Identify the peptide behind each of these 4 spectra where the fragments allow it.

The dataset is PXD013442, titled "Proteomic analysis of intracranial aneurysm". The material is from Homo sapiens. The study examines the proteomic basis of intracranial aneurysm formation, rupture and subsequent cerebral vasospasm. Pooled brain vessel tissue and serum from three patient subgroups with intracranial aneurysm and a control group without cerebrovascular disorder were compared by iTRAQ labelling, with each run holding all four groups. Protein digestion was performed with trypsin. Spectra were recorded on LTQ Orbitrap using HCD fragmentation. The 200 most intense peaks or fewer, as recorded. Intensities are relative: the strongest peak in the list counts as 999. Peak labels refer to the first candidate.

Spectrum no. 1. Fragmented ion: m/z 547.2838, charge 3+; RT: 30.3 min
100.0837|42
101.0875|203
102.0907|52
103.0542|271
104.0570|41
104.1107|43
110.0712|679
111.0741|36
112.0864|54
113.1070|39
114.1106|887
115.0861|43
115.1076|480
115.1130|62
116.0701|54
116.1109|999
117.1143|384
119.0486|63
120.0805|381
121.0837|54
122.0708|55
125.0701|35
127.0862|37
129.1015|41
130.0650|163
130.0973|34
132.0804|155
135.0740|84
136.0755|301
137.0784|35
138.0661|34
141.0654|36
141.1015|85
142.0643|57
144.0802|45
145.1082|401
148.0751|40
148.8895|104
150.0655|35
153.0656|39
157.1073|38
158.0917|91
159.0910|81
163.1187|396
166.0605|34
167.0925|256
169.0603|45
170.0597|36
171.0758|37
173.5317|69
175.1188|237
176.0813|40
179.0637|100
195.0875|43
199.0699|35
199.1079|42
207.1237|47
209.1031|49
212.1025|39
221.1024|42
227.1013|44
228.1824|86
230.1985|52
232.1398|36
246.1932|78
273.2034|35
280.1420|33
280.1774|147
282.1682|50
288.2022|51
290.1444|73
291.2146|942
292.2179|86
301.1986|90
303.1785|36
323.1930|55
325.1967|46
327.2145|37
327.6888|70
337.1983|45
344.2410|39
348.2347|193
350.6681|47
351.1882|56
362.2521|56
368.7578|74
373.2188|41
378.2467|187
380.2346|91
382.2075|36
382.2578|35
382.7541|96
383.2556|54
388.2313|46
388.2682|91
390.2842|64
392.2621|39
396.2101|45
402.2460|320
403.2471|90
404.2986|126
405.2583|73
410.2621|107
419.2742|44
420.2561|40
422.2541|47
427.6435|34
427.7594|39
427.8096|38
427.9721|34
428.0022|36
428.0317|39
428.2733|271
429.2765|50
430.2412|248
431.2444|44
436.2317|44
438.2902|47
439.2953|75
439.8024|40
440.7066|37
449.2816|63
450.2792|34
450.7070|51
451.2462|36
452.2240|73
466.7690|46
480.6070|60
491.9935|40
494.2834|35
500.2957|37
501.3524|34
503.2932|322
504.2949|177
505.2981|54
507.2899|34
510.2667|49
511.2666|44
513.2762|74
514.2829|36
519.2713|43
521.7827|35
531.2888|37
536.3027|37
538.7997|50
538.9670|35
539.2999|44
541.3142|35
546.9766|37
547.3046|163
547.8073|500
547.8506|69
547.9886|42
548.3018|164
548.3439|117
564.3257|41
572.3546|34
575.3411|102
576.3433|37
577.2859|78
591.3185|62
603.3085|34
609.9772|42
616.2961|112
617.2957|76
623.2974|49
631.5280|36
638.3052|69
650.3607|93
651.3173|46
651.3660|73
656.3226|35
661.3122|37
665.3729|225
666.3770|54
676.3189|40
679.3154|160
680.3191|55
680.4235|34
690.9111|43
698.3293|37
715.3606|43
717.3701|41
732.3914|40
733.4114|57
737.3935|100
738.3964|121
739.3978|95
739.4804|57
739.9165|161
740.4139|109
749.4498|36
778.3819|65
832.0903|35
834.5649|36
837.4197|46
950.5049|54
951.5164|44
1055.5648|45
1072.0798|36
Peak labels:
- reporter ion, 116.1109
- reporter ion, 114.1106
- imm H, 110.0712
- reporter ion, 115.1076
- cleaved tag, 145.1082
- reporter ion, 117.1143
- imm F, 120.0805
- y4, 503.2932
- y3, 402.2460
- imm Y, 136.0755
- y1, 175.1188
- y4 iso1, 504.2949
- y6 iso1, 738.3964
- b4, 616.2961
- y6, 737.3935
- y6 iso2, 739.3978
- y5, 650.3607
- y1-NH3, 158.0917
- y3 iso1, 403.2471
- b4 iso1, 617.2957
- y5 iso1, 651.3660
- reporter ion, 115.1130
- y4 iso2, 505.2981
- imm F iso1, 121.0837
- imm R-NH3, 112.0864
- b1, 282.1682
- b2, 396.2101
- b5, 715.3606
- y1-H2O, 157.1073
- y2, 303.1785
- imm H iso1, 111.0741
- imm Y iso1, 137.0784
- b3 2+, 280.1420
Call: (itraq4)-HNYGVGESFTVQR at M+2
Certainty: 90%
Calculated mass: 1636.8080 Da; Order not shown by the fragments: G6-E7
Further peaks fit a co-eluting peptide: (itraq4)-YQEGGVESAFHK(itraq4) (3+), giving y1 291.2146, y2 428.2733, b2 436.2317, y3 575.3411, b5 679.3154, y5 733.4114, b6 778.3819

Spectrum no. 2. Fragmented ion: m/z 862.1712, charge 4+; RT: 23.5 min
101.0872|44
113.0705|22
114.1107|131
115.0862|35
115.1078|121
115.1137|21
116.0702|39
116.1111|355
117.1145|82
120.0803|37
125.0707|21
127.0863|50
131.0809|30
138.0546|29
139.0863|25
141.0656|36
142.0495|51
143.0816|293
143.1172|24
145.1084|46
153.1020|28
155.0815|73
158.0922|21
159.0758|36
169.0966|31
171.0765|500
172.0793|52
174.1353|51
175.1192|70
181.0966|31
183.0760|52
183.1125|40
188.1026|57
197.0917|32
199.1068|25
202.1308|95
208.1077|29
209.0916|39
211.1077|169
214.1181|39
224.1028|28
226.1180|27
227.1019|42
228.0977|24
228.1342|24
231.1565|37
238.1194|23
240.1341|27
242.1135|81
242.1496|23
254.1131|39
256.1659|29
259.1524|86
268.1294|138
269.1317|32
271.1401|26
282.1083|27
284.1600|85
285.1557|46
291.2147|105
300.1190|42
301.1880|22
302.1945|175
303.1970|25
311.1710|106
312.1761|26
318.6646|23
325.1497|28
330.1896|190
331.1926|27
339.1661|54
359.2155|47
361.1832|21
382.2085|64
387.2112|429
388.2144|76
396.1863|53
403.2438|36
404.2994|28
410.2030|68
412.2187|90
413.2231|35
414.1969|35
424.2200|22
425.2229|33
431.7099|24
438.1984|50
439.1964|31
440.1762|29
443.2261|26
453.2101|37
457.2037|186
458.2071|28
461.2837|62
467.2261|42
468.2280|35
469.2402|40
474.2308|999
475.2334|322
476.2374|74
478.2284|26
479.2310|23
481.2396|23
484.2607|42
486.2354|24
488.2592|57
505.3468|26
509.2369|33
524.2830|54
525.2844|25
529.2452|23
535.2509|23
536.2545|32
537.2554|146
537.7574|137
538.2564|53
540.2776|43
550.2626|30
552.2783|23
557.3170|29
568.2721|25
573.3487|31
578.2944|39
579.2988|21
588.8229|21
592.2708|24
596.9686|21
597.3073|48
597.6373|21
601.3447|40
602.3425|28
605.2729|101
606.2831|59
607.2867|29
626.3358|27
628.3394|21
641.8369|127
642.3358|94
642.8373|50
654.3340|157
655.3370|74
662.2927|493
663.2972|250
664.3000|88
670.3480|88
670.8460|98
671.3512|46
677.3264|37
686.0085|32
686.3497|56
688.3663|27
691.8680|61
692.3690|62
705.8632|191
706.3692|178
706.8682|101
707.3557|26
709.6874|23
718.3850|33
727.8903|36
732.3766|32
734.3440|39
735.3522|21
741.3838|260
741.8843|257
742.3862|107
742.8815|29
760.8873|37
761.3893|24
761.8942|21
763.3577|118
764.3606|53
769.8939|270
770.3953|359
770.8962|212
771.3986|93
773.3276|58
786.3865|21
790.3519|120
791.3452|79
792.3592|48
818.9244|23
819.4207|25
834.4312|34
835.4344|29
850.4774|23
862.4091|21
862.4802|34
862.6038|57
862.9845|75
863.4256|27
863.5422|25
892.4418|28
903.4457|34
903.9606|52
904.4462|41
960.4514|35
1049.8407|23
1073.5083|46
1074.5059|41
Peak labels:
- y4, 474.2308
- internal P(ox)G, 171.0765
- y6, 662.2927
- b4, 387.2112
- b16 2+ iso1, 770.3953
- reporter ion, 116.1111
- y4 iso1, 475.2334
- internal AA, 143.0816
- b16 2+, 769.8939
- b15 2+, 741.3838
- b15 2+ iso1, 741.8843
- y6 iso1, 663.2972
- b16 2+ iso2, 770.8962
- b14 2+, 705.8632
- b3, 330.1896
- y4-NH3, 457.2037
- b14 2+ iso1, 706.3692
- a3, 302.1945
- internal PP(ox), 211.1077
- b7, 654.3340
- y10 2+, 537.2554
- internal GPP(ox), 268.1294
- y10 2+ iso1, 537.7574
- reporter ion, 114.1107
- b12 2+, 641.8369
- reporter ion, 115.1078
- y7, 790.3519
- b15 2+ iso2, 742.3862
- y5, 605.2729
- b14 2+ iso2, 706.8682
- b13 2+ iso1, 670.8460
- b1, 202.1308
- b12 2+ iso1, 642.3358
- b16 2+ iso3, 771.3986
- internal P(ox)GLQ, 412.2187
- y6 iso2, 664.3000
- b13 2+, 670.3480
- b2, 259.1524
- internal P(ox)GL, 284.1600
- reporter ion, 117.1145
- internal AGP(ox), 242.1135
- b4 iso1, 388.2144
- y4 iso2, 476.2374
- b7 iso1, 655.3370
- internal GP, 155.0815
- y1, 175.1192
- y7-NH3, 773.3276
- internal AGPP(ox), 339.1661
- y10 2+ iso2, 538.2564
- internal P(ox)G iso1, 172.0793
- a1, 174.1353
- internal GP-CO, 127.0863
- b12 2+ iso2, 642.8373
- b6, 597.3073
- a4, 359.2155
- cleaved tag, 145.1084
- y10, 1073.5083
- b13 2+ iso2, 671.3512
- internal GP(ox)E, 300.1190
- b5, 484.2607
- internal P(ox)P(ox), 227.1019
- y10 iso1, 1074.5059
- internal PP(ox)-CO, 183.1125
- internal P(ox)GLQG, 469.2402
- a2, 231.1565
- b16-H2O 2+, 760.8873
- internal GT, 159.0758
- internal GT-H2O, 141.0656
- y9, 960.4514
- internal AA-CO, 115.0862
- internal P(ox)GLQ iso1, 413.2231
- internal GPP(ox) iso1, 269.1317
- b15-H2O 2+, 732.3766
- y3 2+, 181.0966
- internal GT-CO, 131.0809
- b15 2+ iso3, 742.8815
- internal GPP(ox)G, 325.1497
- y4-NH3 iso1, 458.2071
- internal GP(ox)E-H2O, 282.1083
- internal AGP, 226.1180
- b3 iso1, 331.1926
- a7, 626.3358
- internal P(ox)P(ox)GPP, 478.2284
- a3 iso1, 303.1970
- internal P(ox)P(ox)-CO, 199.1068
- b16-H2O 2+ iso1, 761.3893
- internal P(ox)P(ox)GPPG, 535.2509
- internal LQ, 242.1496
- y1-NH3, 158.0922
- reporter ion, 115.1137
- y3, 361.1832
- b16-H2O 2+ iso2, 761.8942
Call: (itraq4)-GGAGPP(ox)GP(ox)EGGK(itraq4)GAAGP(ox)P(ox)GPPGAAGTP(ox)GLQGMP(ox)GER
Certainty: 20%
Could also be: (itraq4)-GGAGPP(ox)GP(ox)EGGK(itraq4)GAAGP(ox)PGPP(ox)GAAGTP(ox)GLQGMP(ox)GER (20%); (itraq4)-GGAGPP(ox)GP(ox)EGGK(itraq4)GAAGPP(ox)GP(ox)PGAAGTP(ox)GLQGMP(ox)GER (20%); (itraq4)-GGAGPP(ox)GP(ox)EGGK(itraq4)GAAGPPGP(ox)P(ox)GAAGTP(ox)GLQGMP(ox)GER (15%)
The peaks do not settle the modification site.

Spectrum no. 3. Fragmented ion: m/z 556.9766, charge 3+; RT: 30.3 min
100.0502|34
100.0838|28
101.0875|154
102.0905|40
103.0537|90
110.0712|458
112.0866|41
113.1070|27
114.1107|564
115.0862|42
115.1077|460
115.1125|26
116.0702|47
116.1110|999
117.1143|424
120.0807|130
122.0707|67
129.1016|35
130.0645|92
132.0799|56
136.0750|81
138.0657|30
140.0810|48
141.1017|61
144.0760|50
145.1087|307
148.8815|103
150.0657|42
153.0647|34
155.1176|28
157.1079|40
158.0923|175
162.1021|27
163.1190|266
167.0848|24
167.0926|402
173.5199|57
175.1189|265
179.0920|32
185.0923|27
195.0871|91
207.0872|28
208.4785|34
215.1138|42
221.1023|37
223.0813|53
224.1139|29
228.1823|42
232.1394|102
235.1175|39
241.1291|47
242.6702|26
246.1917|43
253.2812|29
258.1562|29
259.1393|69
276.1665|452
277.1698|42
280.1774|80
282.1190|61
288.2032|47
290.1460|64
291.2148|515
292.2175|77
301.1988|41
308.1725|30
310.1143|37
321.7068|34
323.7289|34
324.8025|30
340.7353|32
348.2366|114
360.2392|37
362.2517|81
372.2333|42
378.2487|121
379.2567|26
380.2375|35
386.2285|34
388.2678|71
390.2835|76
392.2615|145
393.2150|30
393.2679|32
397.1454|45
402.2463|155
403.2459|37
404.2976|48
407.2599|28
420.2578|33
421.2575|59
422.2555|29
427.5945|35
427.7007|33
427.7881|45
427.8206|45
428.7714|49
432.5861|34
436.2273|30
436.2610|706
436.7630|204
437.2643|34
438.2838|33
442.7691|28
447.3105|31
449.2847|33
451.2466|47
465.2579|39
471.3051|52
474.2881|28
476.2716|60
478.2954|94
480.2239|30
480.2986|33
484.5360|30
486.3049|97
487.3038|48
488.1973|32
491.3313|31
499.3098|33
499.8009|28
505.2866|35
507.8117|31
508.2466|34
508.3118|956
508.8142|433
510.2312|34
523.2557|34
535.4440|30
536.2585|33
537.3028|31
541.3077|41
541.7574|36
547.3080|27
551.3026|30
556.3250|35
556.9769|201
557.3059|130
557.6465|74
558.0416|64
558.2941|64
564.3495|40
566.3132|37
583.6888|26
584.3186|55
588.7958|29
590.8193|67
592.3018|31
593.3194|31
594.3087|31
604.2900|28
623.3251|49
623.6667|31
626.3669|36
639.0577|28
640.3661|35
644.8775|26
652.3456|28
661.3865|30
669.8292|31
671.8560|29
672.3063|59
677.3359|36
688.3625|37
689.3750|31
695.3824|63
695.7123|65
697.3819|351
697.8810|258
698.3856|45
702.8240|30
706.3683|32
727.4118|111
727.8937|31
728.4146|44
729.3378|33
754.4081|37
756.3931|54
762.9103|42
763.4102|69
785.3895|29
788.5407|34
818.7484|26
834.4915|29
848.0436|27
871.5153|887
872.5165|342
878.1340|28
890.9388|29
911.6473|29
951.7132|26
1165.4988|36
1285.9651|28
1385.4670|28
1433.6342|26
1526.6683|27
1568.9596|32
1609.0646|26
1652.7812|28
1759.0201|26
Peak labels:
- reporter ion, 116.1110
- reporter ion, 114.1107
- reporter ion, 115.1077
- imm H, 110.0712
- y2, 276.1665
- reporter ion, 117.1143
- b10 2+, 697.3819
- cleaved tag, 145.1087
- y1, 175.1189
- b10 2+ iso1, 697.8810
- precursor 3+, 556.9769
- y1-NH3, 158.0923
- b3, 486.3049
- y2-NH3, 259.1393
- y5, 672.3063
- b3 iso1, 487.3038
- b10 2+ iso2, 698.3856
- y2 iso1, 277.1698
- imm R-NH3, 112.0866
- y1-H2O, 157.1079
- b4 2+, 321.7068
- b5 2+, 386.2285
- b7 2+, 499.3098
- y11 2+, 706.3683
- precursor-NH3 3+, 551.3026
- y6, 785.3895
- y2-H2O, 258.1562
- b6 2+, 442.7691
- reporter ion, 115.1125
Call: (itraq4)-LIDREIISH(cam)DTR
Certainty: 55%

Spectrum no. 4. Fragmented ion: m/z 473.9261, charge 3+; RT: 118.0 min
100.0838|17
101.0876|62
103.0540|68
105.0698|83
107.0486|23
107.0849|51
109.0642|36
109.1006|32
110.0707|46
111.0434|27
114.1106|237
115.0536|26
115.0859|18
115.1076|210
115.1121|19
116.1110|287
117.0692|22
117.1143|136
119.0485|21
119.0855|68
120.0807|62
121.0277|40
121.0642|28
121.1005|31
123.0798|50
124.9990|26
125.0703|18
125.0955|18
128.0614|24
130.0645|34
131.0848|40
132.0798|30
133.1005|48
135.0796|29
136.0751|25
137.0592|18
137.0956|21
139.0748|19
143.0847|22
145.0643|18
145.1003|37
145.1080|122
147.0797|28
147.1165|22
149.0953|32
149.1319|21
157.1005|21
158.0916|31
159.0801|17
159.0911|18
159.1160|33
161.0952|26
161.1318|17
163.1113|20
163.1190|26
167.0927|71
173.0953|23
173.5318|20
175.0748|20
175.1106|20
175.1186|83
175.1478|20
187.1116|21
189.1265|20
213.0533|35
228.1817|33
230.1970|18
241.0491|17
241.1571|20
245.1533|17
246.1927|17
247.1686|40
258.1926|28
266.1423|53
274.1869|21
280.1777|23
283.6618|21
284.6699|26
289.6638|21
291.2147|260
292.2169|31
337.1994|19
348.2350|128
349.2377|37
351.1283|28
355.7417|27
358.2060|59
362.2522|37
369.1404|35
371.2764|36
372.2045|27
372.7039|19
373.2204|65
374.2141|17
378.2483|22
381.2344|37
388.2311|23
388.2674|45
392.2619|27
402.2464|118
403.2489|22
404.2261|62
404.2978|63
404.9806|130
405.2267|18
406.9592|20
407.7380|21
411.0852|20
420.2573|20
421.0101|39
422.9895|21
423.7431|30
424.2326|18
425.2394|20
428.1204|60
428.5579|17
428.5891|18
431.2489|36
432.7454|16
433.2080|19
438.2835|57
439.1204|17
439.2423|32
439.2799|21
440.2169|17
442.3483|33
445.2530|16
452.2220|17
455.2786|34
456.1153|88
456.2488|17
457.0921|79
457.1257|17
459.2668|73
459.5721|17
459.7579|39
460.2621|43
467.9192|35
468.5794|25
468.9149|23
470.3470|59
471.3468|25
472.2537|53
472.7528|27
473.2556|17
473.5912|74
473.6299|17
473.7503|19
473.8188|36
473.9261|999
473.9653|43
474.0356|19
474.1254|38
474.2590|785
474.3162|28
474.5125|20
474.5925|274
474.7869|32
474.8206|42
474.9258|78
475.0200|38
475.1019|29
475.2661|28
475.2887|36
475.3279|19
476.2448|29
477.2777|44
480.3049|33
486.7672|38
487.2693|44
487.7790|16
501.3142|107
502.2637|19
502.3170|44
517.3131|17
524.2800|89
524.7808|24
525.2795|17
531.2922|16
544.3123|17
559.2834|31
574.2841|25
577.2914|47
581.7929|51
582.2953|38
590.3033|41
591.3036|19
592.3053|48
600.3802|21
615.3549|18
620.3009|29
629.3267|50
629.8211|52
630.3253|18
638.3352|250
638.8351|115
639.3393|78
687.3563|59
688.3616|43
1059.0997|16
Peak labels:
- precursor 3+, 473.9261
- reporter ion, 116.1110
- y1, 291.2147
- reporter ion, 114.1106
- reporter ion, 115.1076
- reporter ion, 117.1143
- y2, 348.2350
- cleaved tag, 145.1080
- y7 2+, 524.2800
- y3-H2O, 459.2668
- b2, 373.2204
- b6 2+, 472.2537
- y8 2+, 581.7929
- y4, 592.3053
- y3, 477.2777
- y8 2+ iso1, 582.2953
- y2 iso1, 349.2377
- y6 2+, 431.2489
- precursor-H2O 3+, 467.9192
- y1 iso1, 292.2169
- b3, 559.2834
- b1, 258.1926
- b6 2+ iso1, 472.7528
- y7 2+ iso1, 524.7808
- y1-NH3, 274.1869
- reporter ion, 115.1121
- a1, 230.1970
- b6 2+ iso2, 473.2556
- y7 2+ iso2, 525.2795
- a3, 531.2922
Call: (itraq4)-LDE(cam)LRDEGK(itraq4)
Certainty: 75%